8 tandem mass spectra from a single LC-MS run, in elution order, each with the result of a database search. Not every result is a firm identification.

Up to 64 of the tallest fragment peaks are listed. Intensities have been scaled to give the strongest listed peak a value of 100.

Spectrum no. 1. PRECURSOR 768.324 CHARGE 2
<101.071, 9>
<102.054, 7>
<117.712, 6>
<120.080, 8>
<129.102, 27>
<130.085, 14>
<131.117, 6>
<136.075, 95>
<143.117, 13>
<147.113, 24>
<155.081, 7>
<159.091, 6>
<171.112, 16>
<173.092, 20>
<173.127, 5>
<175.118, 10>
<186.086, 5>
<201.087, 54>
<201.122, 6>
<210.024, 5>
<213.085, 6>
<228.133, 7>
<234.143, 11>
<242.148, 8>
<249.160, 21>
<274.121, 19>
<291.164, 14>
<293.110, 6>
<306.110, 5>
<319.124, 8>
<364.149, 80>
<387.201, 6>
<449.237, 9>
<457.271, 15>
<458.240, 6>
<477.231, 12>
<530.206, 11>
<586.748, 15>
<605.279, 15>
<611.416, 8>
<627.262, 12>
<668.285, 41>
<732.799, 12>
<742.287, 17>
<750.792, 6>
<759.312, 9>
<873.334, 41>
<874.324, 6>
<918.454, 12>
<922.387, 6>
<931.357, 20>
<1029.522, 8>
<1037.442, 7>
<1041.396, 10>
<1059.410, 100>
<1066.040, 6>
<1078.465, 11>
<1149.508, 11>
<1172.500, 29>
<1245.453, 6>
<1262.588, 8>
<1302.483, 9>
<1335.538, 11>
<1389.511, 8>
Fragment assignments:
y1 +K	147.113
y2 +S	234.143
y3 +G	291.164
y6 +GQE	605.279
y7 +D[Cation:Na]	742.287
y8 +M	873.334
y9 +W	1059.410
y9^2+	530.206
y10 +I	1172.500
y10^2+	586.748
y11 +Y	1335.538
y11^2+	668.285
y12^2+ +E	732.799
b2 +AE	201.087
b3 +Y	364.149
b4 +I	477.231
b7 +WMD[Cation:Na]	931.357
b10 +GQE	1245.453
b11 +G	1302.483
b12 +S	1389.511
y1-H2O	129.102
y1-NH3	130.085
y9-H2O	1041.396
a2	173.092
a4	449.237
precursor-H2O^2+	759.312
internal GQ	186.086
internal EY	293.110
imm(Q)	101.071
imm(E)	102.054
imm(Y)	136.075
imm(W)	159.091
Rank 1: AEYIWMDGQEGSK with a sodium ion in place of a proton (+21.982 Da) (unlocalised) (90%)

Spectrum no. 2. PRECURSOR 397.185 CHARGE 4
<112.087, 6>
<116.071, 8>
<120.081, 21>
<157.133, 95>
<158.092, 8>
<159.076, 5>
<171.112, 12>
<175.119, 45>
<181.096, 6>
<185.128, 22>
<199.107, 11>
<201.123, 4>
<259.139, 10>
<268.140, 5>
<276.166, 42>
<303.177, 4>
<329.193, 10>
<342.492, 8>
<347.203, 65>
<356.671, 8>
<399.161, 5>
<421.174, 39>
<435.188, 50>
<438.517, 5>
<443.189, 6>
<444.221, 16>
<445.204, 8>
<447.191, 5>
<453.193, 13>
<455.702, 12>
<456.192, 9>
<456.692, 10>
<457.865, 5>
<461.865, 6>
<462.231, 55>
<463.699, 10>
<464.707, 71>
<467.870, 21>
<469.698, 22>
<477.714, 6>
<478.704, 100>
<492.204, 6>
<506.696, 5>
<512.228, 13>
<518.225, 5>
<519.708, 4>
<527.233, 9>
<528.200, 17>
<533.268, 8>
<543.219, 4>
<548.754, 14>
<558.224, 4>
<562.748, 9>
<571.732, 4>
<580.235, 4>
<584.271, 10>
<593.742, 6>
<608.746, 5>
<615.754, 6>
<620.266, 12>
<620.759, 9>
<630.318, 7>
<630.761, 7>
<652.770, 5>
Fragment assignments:
y1 +R	175.119
y2 +T	276.166
y3 +A	347.203
y4 +D	462.231
y5 +A	533.268
y6 +P	630.318
y12^2+	652.770
b2 +AL	185.128
y1-NH3	158.092
y2-NH3	259.139
y3-H2O	329.193
y4-H2O	444.221
y4-NH3	445.204
y10-H2O^2+	519.708
y11-NH3^2+	593.742
a2	157.133
internal PT-CO	171.112
internal PT-H2O	181.096
internal PT	199.107
imm(R-NH3)	112.087
imm(F)	120.081
Rank 1: ALPTFTAESPADATR plus a calcium ion in place of two protons (+37.947 Da), site not determined (90%)

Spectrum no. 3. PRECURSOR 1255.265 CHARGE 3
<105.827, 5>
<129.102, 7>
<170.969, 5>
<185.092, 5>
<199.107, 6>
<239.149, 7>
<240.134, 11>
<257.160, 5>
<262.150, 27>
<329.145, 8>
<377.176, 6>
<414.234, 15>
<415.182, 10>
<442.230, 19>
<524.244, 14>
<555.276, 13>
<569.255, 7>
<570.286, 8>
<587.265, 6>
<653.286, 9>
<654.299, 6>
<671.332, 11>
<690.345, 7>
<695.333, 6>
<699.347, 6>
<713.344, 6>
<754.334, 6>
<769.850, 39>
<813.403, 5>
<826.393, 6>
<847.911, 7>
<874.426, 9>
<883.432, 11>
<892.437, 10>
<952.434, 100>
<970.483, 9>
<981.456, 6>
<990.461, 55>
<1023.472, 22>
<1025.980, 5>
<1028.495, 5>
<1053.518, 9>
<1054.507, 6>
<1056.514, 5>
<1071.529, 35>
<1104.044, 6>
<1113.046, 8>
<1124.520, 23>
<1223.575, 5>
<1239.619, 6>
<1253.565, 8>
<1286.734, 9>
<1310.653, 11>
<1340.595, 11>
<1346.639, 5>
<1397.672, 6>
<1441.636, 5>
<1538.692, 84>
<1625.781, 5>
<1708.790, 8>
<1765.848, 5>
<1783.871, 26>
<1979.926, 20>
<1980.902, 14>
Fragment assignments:
y2 +SR	262.150
y3 +D	377.176
y4 +F	524.244
y5 +E	653.286
y6 +T	754.334
y8 +PT	952.434
y9 +A	1023.472
y10 +T	1124.520
y11 +E	1253.565
y12 +S	1340.595
y13 +T	1441.636
y14 +P	1538.692
y14^2+	769.850
y15^2+ +L	826.393
y16 +G	1708.790
y19 +PSS	1979.926
y19^2+	990.461
y20^2+ +A	1025.980
y27^2+	1346.639
b2 +KQ	257.160
b5 +PTD	570.286
b6 +T	671.332
b9 +PTT	970.483
b10 +T	1071.529
b12 +PA	1239.619
b13 +A	1310.653
b14^2+ +S	699.347
b16^2+ +LD	813.403
b18 +SA	1783.871
b18^2+	892.437
b22^2+	1056.514
b23^2+ +L	1113.046
y19-H2O^2+	981.456
b2-H2O	239.149
b2-NH3	240.134
b10-H2O	1053.518
b10-NH3	1054.507
b14-H2O^2+	690.345
b17-H2O^2+	847.911
b18-H2O	1765.848
b18-H2O^2+	883.432
b23-H2O^2+	1104.044
internal PS	185.092
internal PT	199.107
internal PSSG	329.145
internal PTDT	415.182
internal PSSGL	442.230
internal PAASLD	555.276
internal PTSETA	587.265
Rank 1: KQPTDTPTTTPAASLDSAPSSGLPTSETAPTTEFDSR with an M+1 precursor (99%)

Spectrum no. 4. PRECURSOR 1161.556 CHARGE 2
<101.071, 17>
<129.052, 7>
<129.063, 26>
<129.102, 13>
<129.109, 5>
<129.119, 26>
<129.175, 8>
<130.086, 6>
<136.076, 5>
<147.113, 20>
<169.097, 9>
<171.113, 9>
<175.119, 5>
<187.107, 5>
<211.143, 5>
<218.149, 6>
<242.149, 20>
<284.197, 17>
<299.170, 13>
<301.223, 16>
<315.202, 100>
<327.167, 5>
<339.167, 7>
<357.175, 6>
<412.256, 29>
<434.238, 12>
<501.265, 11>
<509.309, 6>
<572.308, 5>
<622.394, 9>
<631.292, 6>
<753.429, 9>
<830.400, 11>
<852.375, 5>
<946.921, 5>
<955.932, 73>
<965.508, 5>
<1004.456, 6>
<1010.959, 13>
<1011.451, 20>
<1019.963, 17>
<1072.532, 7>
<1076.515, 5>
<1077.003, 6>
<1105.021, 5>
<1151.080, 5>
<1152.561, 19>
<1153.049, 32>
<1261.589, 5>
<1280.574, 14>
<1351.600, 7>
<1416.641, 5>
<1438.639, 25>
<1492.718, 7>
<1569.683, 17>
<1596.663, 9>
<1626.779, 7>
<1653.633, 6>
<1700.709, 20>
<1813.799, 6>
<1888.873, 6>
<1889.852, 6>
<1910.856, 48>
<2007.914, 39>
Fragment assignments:
y1 +K	147.113
y2 +A	218.149
y3 +P	315.202
y5 +GE	501.265
y6 +A	572.308
y9 +SGN	830.400
y11 +LE	1072.532
y13 +GE[Cation:Na]	1280.574
y14 +A	1351.600
y15 +S	1438.639
y16 +M	1569.683
y17 +M	1700.709
y18 +I	1813.799
y19 +P	1910.856
y19^2+	955.932
y20^2+ +Q	1019.963
y21^2+ +I	1076.515
y22^2+ +G	1105.021
b2 +LG	171.113
b3 +I	284.197
b4 +Q	412.256
b5 +P	509.309
b6 +I	622.394
b7 +M	753.429
b14	1492.718
b20	2007.914
y1-H2O	129.102
y1-NH3	130.086
y19-H2O^2+	946.921
y20-H2O^2+	1010.959
y20-NH3^2+	1011.451
precursor-H2O^2+	1152.561
precursor-NH3^2+	1153.049
internal PA	169.097
internal PI	211.143
internal IQ	242.149
internal GIQ	299.170
internal PIMMSA	631.292
imm(Q)	101.071
Rank 1: LGIQPIMMSAGELESGNAGEPAK, carrying a sodium ion in place of a proton (+21.982 Da) at an undetermined site (90%)

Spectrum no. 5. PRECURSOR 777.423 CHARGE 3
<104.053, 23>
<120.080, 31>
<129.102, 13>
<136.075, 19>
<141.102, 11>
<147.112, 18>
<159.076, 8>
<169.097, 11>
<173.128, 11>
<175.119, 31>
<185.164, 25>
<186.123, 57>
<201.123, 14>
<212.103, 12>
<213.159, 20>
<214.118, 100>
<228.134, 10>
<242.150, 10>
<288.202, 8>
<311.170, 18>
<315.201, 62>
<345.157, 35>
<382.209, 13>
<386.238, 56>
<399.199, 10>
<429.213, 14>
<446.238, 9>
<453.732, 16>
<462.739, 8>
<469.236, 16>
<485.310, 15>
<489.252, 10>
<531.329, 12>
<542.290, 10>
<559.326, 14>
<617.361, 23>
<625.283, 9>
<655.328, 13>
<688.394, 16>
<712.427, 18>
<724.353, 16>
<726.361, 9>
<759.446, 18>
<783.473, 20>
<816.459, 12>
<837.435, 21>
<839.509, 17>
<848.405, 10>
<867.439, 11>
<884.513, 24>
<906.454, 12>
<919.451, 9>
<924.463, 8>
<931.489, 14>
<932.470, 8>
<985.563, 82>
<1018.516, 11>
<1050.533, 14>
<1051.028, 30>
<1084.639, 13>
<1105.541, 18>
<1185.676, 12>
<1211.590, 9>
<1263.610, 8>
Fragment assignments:
y1 +K	147.112
y3 +PA	315.201
y4 +A	386.238
y5 +V	485.310
y7 +NL	712.427
y8 +A	783.473
y9 +T	884.513
y10 +T	985.563
y11 +V	1084.639
y12 +T	1185.676
b2 +NV	214.118
b3 +M	345.157
b6 +PNV	655.328
b7 +A	726.361
y1-H2O	129.102
y2-NH3	201.123
a2	186.123
internal AP-CO	141.102
internal AS	159.076
internal AP	169.097
internal LV-CO	185.164
internal PN	212.103
internal LV	213.159
internal NL	228.134
internal PNV	311.170
internal PNVA	382.209
internal PNVAS	469.236
imm(M)	104.053
imm(F)	120.080
Rank 1: NVMPNVASP[Oxidation]FATVTTANLVAPAK with an M+1 precursor (90%)

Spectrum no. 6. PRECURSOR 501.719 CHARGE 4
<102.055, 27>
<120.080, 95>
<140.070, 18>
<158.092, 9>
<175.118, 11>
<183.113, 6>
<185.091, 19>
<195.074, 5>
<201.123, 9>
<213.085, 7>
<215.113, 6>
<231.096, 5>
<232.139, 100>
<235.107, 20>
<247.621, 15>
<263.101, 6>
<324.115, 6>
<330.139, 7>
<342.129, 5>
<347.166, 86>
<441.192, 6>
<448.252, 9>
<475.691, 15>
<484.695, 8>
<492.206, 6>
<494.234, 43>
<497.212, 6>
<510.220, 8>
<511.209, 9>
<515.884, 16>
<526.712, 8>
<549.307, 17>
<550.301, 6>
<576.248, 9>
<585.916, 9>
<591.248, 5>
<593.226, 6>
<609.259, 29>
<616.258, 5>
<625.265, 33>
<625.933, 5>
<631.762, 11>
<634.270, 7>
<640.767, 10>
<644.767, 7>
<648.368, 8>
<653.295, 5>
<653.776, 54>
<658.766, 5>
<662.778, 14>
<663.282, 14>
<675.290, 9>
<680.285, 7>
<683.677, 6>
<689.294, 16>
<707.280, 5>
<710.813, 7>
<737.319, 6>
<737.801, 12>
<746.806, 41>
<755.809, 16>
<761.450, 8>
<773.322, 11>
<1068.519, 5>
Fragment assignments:
y1 +R	175.118
y2 +G	232.139
y3 +D	347.166
y4 +F	494.234
y4^2+	247.621
y5 +D	609.259
y7 +GA	737.319
y12^2+	658.766
y14^2+ +SA	737.801
y15^2+ +A	773.322
b2 +ET	231.096
y1-NH3	158.092
y2-NH3	215.113
y3-NH3	330.139
y5-H2O	591.248
y10-NH3^2+	510.220
y11-H2O^2+	593.226
b2-H2O	213.085
b3-H2O	342.129
b4-H2O	441.192
a1	102.055
precursor-H2O^4+	497.212
internal DF-CO	235.107
internal DF	263.101
imm(F)	120.080
Rank 1: ETEVASAIEALDGADFDGR with a calcium ion in place of two protons (+37.947 Da) (unlocalised) (90%)

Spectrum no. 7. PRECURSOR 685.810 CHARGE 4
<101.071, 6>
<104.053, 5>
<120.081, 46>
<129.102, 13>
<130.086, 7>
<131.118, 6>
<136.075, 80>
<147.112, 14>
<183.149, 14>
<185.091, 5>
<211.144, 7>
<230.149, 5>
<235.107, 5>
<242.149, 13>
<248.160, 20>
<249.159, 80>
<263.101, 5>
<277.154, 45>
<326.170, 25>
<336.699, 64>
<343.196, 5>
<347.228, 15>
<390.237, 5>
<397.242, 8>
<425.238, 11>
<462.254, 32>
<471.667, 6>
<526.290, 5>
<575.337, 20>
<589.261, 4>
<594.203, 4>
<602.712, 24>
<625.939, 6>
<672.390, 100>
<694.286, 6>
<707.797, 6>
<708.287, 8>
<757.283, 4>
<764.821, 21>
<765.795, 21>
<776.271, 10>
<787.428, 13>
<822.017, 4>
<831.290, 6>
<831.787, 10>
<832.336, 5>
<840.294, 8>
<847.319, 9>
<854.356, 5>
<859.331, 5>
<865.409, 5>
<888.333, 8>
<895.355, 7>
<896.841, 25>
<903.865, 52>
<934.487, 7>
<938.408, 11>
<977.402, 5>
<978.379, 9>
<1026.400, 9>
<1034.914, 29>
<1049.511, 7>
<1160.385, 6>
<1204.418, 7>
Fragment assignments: no assignments
Rank 1: not identified

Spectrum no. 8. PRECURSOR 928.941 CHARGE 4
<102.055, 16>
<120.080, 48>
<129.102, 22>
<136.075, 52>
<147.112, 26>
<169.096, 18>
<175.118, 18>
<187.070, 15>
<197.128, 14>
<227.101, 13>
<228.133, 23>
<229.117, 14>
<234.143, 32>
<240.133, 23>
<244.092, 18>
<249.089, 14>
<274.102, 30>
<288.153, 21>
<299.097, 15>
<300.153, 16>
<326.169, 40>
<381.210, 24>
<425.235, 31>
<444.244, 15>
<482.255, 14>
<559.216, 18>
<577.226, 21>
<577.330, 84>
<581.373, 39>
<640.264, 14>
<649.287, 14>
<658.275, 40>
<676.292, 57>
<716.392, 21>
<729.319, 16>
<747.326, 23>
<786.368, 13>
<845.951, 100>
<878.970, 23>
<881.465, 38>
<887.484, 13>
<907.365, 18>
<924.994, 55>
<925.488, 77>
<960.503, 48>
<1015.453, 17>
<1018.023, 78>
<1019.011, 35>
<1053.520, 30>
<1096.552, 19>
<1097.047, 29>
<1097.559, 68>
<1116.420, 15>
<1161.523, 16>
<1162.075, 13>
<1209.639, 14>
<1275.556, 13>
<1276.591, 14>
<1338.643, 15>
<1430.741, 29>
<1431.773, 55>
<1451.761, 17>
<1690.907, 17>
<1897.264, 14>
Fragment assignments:
y1 +K	147.112
y2 +S	234.143
y3 +F	381.210
y5 +PV	577.330
y9	1096.552
y10 +L	1209.639
y12 +LE	1451.761
y15 +PAA	1690.907
y15^2+	845.951
y16^2+ +A	881.465
y17^2+ +S	924.994
y18^2+ +A	960.503
y19^2+ +D	1018.023
y20^2+ +A	1053.520
y21^2+ +S	1097.047
b6	577.226
b7 +V	676.292
b8 +A	747.326
b13	1275.556
y1-H2O	129.102
b4-H2O	299.097
b6-H2O	559.216
b7-H2O	658.275
b8-H2O	729.319
internal AP	169.096
internal GE	187.070
internal PV	197.128
internal APA	240.133
internal GGE	244.092
internal GES	274.102
internal GIE	300.153
internal PAALE	482.255
imm(E)	102.055
imm(F)	120.080
imm(Y)	136.075
y17^2+ isotope	925.488
y9 isotope	1097.559
Rank 1: DGSGPYVANGIEN[Deamidated]GGESADASAPAALELFEKDPVFSK with an M+2 precursor (60%) / DGSGPYVAN[Deamidated]GIENGGESADASAPAALELFEKDPVFSK with an M+2 precursor (30%)

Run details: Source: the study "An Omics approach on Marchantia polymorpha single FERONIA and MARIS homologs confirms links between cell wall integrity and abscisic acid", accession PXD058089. Taxonomy: Marchantia polymorpha. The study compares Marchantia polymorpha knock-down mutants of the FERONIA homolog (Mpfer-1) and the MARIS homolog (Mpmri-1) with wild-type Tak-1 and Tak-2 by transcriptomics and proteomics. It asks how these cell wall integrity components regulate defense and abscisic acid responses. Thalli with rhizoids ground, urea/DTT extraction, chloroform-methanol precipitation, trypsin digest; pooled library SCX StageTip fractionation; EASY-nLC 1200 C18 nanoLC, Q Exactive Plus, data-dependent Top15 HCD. The sample: run type: fraction series; material: thallus with rhizoids; pooled conditions: Tak-1, Tak-2, Mpfer-1, Mpmri-1; extract: strong cation exchange fractionation; fraction: SCX fraction 5. Digestion was done with trypsin. The peptide ions were fragmented by HCD; the mass spectrometer was Q Exactive Plus.